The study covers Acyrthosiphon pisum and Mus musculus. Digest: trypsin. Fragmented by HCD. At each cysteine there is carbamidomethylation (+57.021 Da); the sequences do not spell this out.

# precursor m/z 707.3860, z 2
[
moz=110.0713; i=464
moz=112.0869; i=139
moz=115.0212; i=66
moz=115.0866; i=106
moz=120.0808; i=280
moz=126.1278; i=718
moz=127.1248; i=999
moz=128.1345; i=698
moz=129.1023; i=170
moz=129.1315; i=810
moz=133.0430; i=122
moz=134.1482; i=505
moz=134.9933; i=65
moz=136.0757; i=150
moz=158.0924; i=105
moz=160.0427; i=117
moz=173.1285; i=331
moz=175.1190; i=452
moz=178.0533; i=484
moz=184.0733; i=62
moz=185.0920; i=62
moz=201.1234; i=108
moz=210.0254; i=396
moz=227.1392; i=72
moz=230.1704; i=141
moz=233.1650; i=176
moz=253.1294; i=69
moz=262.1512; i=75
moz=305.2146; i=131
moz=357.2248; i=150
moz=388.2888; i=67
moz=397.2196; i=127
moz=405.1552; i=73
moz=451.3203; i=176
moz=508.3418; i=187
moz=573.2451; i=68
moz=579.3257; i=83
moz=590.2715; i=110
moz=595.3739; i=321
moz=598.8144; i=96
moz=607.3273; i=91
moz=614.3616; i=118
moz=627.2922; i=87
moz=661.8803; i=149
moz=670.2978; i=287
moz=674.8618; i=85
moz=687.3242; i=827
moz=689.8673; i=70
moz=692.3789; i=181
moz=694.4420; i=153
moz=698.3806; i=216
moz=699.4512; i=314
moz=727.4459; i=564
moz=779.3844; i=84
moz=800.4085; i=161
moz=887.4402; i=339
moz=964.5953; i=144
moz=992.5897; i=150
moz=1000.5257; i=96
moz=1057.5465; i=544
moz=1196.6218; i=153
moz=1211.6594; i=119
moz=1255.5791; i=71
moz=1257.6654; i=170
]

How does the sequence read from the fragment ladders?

Taking the precursor at m/z 707.3860 with its charge of 2+, we get a neutral mass of 1412.757 Da.

In the y series, reading runs from the C-terminus and begins at water plus a proton (19.018):
y1 175.1190: +156.1012 = R
y2 262.1512: +87.0322 = S
y 590.2715: +328.1203 = a stretch that the mass alone does not identify
y 687.3242: +97.0527 = P
y 800.4085: +113.0843 = L/I
y 887.4402: +87.0317 = S
y 1000.5257: +113.0855 = L/I
y 1057.5465: +57.0208 = G
Remainder from the last y ion to MH+: 356.22 = a stretch that the mass alone does not identify

The b series goes from the N-terminus, and its starting value is a proton (1.007):
b2 201.1234: +200.1161 = a gap consistent with L/I + S, or T + V
b3 357.2248: +156.1014 = R
b 614.3616: +257.1368 = a gap consistent with E + K, or R + T
b 727.4459: +113.0843 = L/I
b 992.5897: +265.1438 = a gap consistent with H + K
From the last b ion to the whole peptide (MH+ - H2O): 403.16 = a stretch that the mass alone does not identify

b 992.5897 plus y 590.2715 differs from the neutral mass plus two protons by 168.09 = a gap consistent with A + P
b 992.5897 plus y 262.1512 differs from the neutral mass plus two protons by 160.03 = C(+57.02)

Sequence with mass gaps: <200.1161>RGLSLP<168.09>CSR. L stands for leucine or isoleucine, which have the same mass.

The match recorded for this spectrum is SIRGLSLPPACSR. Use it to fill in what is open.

200.1161 = SI (calculated 200.116)
168.09 = PA (calculated 168.090)
Peptide mass: 1412.756 Da (calculated).

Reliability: 0.99
Fragment ions: R-NH3 immonium 112.0869, C(cam) immonium 133.0430, y1-NH3 158.0924, a2 173.1285, y1 175.1190, b2 201.1234, y2 262.1512, b3 357.2248, b4-NH3 397.2196, y3-NH3 405.1552, y5-NH3 573.2451, y5 590.2715, y11-NH3++ 598.8144, y11++ 607.3273, b6 614.3616, y6-NH3 670.2978, y6 687.3242, parent-H2O++ 698.3806, a7 699.4512, b7 727.4459, y7 800.4085, y8 887.4402, a10 964.5953, b10 992.5897, y9 1000.5257, y10 1057.5465, y11-NH3 1196.6218